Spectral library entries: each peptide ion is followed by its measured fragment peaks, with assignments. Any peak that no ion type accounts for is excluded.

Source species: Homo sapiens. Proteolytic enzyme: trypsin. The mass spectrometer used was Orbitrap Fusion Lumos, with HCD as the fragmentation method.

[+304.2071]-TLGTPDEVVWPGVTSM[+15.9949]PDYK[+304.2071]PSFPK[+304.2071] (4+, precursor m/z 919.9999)
159.0917	62	immonium W
213.0869	14	int. PD
305.2144	9	intact tag
342.1297	46	int. PDE
406.2625	11	b1
441.1983	9	int. PDEV
451.3204	14	y1
519.3468	11	b2
548.3732	51	y2
576.3683	9	b3
656.4181	8	y6++
677.4158	100	b4
695.4410	9	y3
737.9495	16	y7++
759.0814	15	y15+++
808.4526	12	int. PDYK[+304.2071]
843.9896	46	y9++
879.5260	63	y5
889.4957	19	b6
961.0223	8	y11++
979.5466	9	y12-CH4SO++
1011.5469	10	y12++
1018.5371	74	b7
1089.6000	9	y14++
1106.1193	26	y15-CH4SO++
1117.6051	52	b8
1138.1168	27	y15++
1216.6732	70	b9
1402.7532	11	b10
Probability correct: 0.99

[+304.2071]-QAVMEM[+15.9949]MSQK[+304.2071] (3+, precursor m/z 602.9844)
259.0748	14	int. EM[+15.9949]-H2O
261.0905	23	int. ME
277.0854	18	int. EM[+15.9949]
279.0831	8	int. M[+15.9949]M
305.2145	17	intact tag
390.1153	13	int. MEM[+15.9949]-H2O
408.1259	17	int. MEM[+15.9949]
433.2737	35	b1
451.3206	100	y1
476.3158	6	a2
504.3109	91	b2
561.3685	6	y2-H2O
562.3526	26	y2-NH3
575.3845	17	a3
579.3793	47	y2
648.4008	6	y3-H2O
649.3855	8	y3-NH3
666.4114	71	y3
734.4195	66	b4
797.4515	21	y4
835.4670	5	a5
863.4622	57	b5
880.4891	6	y5-CH4SO
946.4994	8	b6-CH4SO
1010.4979	16	b6
Probability correct: 0.99